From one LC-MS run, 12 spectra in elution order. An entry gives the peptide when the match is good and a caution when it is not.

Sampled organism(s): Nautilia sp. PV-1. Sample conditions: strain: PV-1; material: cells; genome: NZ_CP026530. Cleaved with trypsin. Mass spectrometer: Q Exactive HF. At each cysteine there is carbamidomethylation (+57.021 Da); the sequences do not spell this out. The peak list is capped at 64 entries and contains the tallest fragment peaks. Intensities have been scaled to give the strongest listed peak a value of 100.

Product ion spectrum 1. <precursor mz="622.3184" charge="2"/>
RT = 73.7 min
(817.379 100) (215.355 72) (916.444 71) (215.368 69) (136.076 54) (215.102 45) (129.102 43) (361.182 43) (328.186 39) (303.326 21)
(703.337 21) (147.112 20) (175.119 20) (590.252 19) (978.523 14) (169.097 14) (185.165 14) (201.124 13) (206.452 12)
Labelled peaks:
- 175.12: y1 +R
- 361.18: y3 +GE
- 590.25: y5 +NN[+0.9840]
- 703.34: y6 +I
- 817.38: y7 +N
- 916.44: y8 +V
- 215.10: b2 +VD
- 328.19: b3 +I
Sequences that fit:
1. VDIVNINN[+0.9840]GER (98%)
Chemical formula: C51H86N16O20
Observed mass: 1242.622 Da

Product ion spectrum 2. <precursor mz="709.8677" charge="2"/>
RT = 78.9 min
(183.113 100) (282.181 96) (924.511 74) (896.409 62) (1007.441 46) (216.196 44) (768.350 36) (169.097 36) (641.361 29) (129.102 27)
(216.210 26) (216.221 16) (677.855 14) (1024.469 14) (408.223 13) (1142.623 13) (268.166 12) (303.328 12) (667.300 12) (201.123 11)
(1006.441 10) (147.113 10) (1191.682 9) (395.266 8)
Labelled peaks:
- 147.11: y1 +K
- 408.22: y3 +NF
- 667.30: y6 +SGD
- 768.35: y7 +T
- 896.41: y9 +GA
- 1024.47: y10 +Q
- 183.11: b2 +[+26.0157]-VG
- 282.18: b3 +V
- 395.27: b4 +I
- 129.10: y1-H2O
- 1007.44: y10-NH3
Sequences that fit:
1. [+26.0157]-VGVIQGATSGDNFK (85%)
Observed mass: 1417.721 Da

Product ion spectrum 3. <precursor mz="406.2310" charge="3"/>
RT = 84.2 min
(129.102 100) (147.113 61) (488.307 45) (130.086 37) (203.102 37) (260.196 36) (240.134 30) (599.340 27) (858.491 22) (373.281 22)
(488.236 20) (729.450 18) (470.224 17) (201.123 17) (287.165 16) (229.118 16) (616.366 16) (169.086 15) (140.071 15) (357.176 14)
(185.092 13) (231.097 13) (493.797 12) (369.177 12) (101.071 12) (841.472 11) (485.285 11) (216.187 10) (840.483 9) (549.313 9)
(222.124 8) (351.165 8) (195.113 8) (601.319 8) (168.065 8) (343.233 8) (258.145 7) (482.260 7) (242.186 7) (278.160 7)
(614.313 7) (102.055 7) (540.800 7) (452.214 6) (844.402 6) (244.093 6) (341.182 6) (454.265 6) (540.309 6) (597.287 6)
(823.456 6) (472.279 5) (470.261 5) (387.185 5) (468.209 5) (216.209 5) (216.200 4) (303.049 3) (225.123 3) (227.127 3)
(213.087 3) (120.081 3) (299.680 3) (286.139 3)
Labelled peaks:
- 147.11: y1 +K
- 260.20: y2 +L
- 373.28: y3 +L
- 488.31: y4 +D
- 616.37: y5 +Q
- 729.45: y6 +L
- 858.49: y7 +E
- 493.80: y8^2 +K
- 231.10: b2 +SE[+14.0157]
- 488.24: b4 +KE
- 601.32: b5 +L
- 844.40: b7 +QD
- 129.10: y1-H2O
- 130.09: y1-NH3
- 242.19: y2-H2O
- 599.34: y5-NH3
- 299.68: y5-H2O^2
- 840.48: y7-H2O
- 841.47: y7-NH3
- 485.29: y8-NH3^2
- 213.09: b2-H2O
- 341.18: b3-H2O
- 470.22: b4-H2O
- 203.10: a2
- 201.12: internal-DL-CO
- 229.12: internal-DL
- 240.13: internal-KE-H2O
- 244.09: internal-QD
- 258.15: internal-KE
- 357.18: internal-LQD
- 470.26: internal-LQDL
- 101.07: Q immonium
- 102.06: E immonium
Sequences that fit:
1. SE[+14.0157]KELQDLLK (85%)
Chemical formula: C53H93N13O19
Observed mass: 1215.671 Da

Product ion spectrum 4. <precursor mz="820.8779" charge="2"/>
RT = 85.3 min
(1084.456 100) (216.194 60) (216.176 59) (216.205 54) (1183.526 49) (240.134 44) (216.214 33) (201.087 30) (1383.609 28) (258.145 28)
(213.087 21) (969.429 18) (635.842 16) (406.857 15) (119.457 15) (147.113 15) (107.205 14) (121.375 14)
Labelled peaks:
- 147.11: y1 +K
- 969.43: y8
- 1084.46: y9 +N[+0.9840]
- 1183.53: y10 +V
- 1383.61: y12 +AE
- 258.15: b3 +GSI
- 240.13: b3-H2O
- 201.09: internal-AE
Sequences that fit:
1. GSIAEVN[+0.9840]CETDFVAK (90%)
Chemical formula: C69H109N17O27S
Observed mass: 1639.741 Da

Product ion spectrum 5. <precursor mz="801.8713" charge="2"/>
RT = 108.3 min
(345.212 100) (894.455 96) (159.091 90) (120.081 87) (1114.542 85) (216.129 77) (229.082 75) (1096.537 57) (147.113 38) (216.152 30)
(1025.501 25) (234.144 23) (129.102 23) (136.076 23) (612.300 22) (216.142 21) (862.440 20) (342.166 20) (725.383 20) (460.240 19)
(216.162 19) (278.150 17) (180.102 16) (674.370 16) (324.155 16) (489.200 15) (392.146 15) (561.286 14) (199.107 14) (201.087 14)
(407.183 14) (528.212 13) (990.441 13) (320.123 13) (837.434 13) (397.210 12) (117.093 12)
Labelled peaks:
- 147.11: y1 +K
- 345.21: y3 +PT
- 460.24: y4 +D
- 561.29: y5 +T
- 674.37: y6 +L
- 837.43: y7 +Y
- 894.46: y8 +G
- 1114.54: y10 +GY
- 229.08: b2 +[+42.0106]-AD
- 342.17: b3 +L
- 489.20: b4 +M[+15.9949]
- 129.10: y1-H2O
- 1096.54: y10-H2O
- 324.16: b3-H2O
- 528.21: b5-H2O
- 201.09: a2
- 199.11: internal-PT
- 136.08: Y immonium
Sequences that fit:
1. [+42.0106]-ADLM[+15.9949]GYGYLTDPTK (85%)
Chemical formula: C71H107N15O25S
Observed mass: 1601.728 Da

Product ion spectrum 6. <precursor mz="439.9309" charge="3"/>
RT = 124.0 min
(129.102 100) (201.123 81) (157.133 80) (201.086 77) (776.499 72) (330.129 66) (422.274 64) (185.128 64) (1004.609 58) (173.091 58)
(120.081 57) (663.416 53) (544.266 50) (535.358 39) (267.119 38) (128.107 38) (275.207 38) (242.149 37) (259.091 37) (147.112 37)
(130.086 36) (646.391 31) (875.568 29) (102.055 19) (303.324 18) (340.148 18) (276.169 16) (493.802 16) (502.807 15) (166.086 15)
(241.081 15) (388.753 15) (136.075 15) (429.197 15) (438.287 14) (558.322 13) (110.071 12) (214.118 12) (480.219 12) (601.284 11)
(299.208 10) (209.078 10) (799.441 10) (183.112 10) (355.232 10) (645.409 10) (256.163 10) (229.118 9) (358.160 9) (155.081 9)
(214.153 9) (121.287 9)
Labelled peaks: -
Sequences that fit: no reliable match
Observed mass: 1316.771 Da

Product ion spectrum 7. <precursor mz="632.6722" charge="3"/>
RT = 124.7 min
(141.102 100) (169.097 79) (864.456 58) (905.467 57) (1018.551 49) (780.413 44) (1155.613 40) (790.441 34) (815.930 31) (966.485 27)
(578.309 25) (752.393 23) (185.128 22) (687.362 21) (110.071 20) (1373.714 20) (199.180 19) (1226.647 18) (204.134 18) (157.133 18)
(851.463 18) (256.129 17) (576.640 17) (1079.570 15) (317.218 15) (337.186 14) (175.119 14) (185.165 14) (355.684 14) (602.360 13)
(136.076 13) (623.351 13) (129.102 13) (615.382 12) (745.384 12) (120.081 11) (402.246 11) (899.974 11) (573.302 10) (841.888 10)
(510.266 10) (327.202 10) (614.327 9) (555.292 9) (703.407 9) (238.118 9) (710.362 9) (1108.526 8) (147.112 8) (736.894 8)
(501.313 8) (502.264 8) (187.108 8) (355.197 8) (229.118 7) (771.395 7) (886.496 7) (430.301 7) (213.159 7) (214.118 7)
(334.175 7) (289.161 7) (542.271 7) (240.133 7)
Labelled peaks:
- 175.12: y1 +R
- 289.16: y2 +N
- 402.25: y3 +L
- 501.31: y4 +V
- 602.36: y5 +T
- 703.41: y6 +T
- 790.44: y7 +S
- 905.47: y8 +D
- 1018.55: y9 +L
- 1155.61: y10 +H
- 578.31: y10^2
- 1226.65: y11 +A
- 1373.71: y12 +F
- 687.36: y12^2
- 736.89: y13^2 +V
- 780.41: y14^2 +S
- 815.93: y15^2 +A
- 864.46: y16^2 +P
- 576.64: y16^3
- 899.97: y17^2 +A
- 169.10: b2 +PA
- 337.19: b4 +PA
- 141.10: a2
- 185.17: internal-VL-CO
- 187.11: internal-SV
- 213.16: internal-VL
- 229.12: internal-LD
- 238.12: internal-PAS-H2O
- 240.13: internal-APA
- 256.13: internal-PAS
- 327.20: internal-VLN
- 334.18: internal-SVF
- 355.20: internal-PASV
- 502.26: internal-PASVF
- 573.30: internal-PASVFA
- 110.07: H immonium
- 120.08: F immonium
Sequences that fit:
1. PAPASVFAHLDSTTVLNR (99%)
Chemical formula: C84H134N24O26
Observed mass: 1894.995 Da

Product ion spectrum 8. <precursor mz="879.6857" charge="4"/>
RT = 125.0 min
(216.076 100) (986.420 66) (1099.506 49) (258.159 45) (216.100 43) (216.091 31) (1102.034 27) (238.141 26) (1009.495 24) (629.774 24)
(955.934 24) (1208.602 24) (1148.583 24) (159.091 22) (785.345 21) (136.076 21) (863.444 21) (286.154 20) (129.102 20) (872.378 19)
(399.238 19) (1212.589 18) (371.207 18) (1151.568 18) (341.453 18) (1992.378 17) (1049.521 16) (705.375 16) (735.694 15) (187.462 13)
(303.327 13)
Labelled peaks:
- 785.35: y7
- 872.38: y8 +S
- 986.42: y9 +N
- 1099.51: y10 +I
- 1212.59: y11 +L
- 286.15: b2 +WV
- 399.24: b3 +I
- 705.38: b12^2
- 1102.03: b20^2
- 1151.57: b21^2 +V
- 129.10: y1-H2O
- 258.16: a2
- 136.08: Y immonium
- 159.09: W immonium
Sequences that fit:
1. WVIKPENGELDKSQAYTGEGVLINSGEFTGM[+15.9949]K as its M+2 isotope (85%)
Chemical formula: C155H241N39O52S
Observed mass: 3514.714 Da (M+2 peak)

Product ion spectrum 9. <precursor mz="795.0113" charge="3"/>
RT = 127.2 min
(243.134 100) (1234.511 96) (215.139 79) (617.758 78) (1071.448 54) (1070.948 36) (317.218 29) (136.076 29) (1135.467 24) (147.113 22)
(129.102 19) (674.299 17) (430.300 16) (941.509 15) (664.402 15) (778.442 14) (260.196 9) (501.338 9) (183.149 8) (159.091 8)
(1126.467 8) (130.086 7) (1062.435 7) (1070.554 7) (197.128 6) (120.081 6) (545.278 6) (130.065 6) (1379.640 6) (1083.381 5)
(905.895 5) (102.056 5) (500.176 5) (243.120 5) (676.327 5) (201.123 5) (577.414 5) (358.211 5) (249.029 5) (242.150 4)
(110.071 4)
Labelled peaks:
- 147.11: y1 +K
- 260.20: y2 +L
- 317.22: y3 +G
- 430.30: y4 +L
- 501.34: y5 +A
- 664.40: y6 +Y
- 778.44: y7 +N
- 941.51: y8 +Y
- 1070.55: y9 +E
- 1379.64: y12 +GTE[+21.9819]
- 1070.95: y18^2
- 1135.47: y19^2 +E
- 243.13: b2 +IE
- 129.10: y1-H2O
- 130.09: y1-NH3
- 1062.44: y18-NH3^2
- 1126.47: y19-H2O^2
- 215.14: a2
- 242.15: internal-ALG
- 102.06: E immonium
- 136.08: Y immonium
- 159.09: W immonium
- 1071.45: y18^2 isotope
Sequences that fit:
1. IEGNCDEWGTEEYNYALGLK, carrying a sodium ion in place of a proton (+21.982 Da) at an undetermined site (90%)
Observed mass: 2382.012 Da

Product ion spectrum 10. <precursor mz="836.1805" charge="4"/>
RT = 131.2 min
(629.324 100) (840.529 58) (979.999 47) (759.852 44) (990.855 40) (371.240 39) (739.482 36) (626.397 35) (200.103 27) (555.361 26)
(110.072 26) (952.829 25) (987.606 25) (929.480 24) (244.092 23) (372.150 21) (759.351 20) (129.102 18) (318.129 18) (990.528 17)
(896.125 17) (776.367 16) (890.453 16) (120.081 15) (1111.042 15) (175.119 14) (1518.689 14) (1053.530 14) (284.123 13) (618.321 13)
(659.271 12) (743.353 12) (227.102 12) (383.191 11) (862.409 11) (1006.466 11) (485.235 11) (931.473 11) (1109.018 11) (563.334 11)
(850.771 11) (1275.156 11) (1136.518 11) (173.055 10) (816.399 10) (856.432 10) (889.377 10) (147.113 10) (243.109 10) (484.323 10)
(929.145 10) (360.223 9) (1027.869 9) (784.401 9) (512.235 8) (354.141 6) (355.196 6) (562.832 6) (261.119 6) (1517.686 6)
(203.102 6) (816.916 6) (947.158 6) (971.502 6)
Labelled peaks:
- 175.12: y1 +R
- 371.24: y3 +PV
- 484.32: y4 +I
- 555.36: y5 +A
- 626.40: y6 +A
- 739.48: y7 +L
- 840.53: y8 +T
- 987.61: y9 +F
- 562.83: y10^2 +H
- 816.92: y14^2
- 931.47: y16^2 +TQ
- 980.00: y17^2 +P
- 1053.53: y18^2 +F
- 1111.04: y19^2 +D
- 1275.16: y22^2 +SLK
- 896.13: y23^3 +H
- 929.15: y24^3 +V
- 952.83: y25^3 +A
- 990.53: y26^3 +I
- 173.06: b2 +GD
- 244.09: b3 +A
- 372.15: b4 +Q
- 485.24: b5 +I
- 618.32: b12^2
- 1109.02: b20^2
- 354.14: b4-H2O
- 862.41: b9-NH3
- 200.10: internal-AQ
- 110.07: H immonium
- 120.08: F immonium
- 563.33: y10^2 isotope
- 929.48: y24^3 isotope
- 990.86: y26^3 isotope
Sequences that fit:
1. GDAQIAVHSLKDFPTQYETDHFTLAAIPVR as its M+1 isotope (99%)
Chemical formula: C151H230N40O46
Observed mass: 3340.693 Da (M+1 peak)

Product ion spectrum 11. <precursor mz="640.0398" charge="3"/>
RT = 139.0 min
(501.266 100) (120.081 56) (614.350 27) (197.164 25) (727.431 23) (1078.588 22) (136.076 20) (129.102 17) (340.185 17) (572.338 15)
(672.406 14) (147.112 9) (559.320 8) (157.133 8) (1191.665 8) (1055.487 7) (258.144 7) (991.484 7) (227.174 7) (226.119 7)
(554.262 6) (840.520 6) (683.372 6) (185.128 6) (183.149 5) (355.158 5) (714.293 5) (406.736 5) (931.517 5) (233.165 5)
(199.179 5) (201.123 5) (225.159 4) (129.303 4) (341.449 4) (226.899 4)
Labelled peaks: -
Sequences that fit: no peptide assigned
Observed mass: 1917.098 Da

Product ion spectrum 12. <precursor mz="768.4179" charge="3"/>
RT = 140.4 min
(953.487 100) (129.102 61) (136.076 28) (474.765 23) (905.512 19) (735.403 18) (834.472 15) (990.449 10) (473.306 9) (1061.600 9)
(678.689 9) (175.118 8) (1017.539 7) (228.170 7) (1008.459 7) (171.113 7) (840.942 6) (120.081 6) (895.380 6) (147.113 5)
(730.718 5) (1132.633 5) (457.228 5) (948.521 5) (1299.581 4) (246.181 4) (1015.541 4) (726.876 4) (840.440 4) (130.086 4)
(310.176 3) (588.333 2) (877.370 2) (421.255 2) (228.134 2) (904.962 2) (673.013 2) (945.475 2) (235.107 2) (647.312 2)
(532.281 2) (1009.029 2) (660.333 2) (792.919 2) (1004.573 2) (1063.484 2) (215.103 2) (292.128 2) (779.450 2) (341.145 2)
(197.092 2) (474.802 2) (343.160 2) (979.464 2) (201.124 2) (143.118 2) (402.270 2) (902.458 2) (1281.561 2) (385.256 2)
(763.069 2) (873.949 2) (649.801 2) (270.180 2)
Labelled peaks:
- 175.12: y1 +R
- 421.26: y3 +FV
- 948.52: y7
- 474.77: y7^2
- 532.28: y8^2 +D
- 726.88: y11^2 +FIE
- 840.44: y13^2 +NI
- 904.96: y14^2 +E
- 953.49: y15^2 +P
- 1017.54: y16^2 +K
- 678.69: y16^3
- 730.72: y18^3 +GV
- 171.11: b2 +LG
- 270.18: b3 +V
- 1015.54: b17^2
- 647.31: y5-H2O
- 1009.03: y16-NH3^2
- 834.47: b8-NH3
- 143.12: a2
- 228.13: internal-NI
- 228.17: internal-VK
- 341.15: internal-PEN
- 120.08: F immonium
- 840.94: y13^2 isotope
Sequences that fit:
1. LGVKPENIFIEDLR[+14.0157]EDFVR (45%)
2. LGVKPENIFIEDLRED[+14.0157]FVR (30%)
3. LGVKPENIFIEDLRE[+14.0157]DFVR (15%)
Observed mass: 2302.232 Da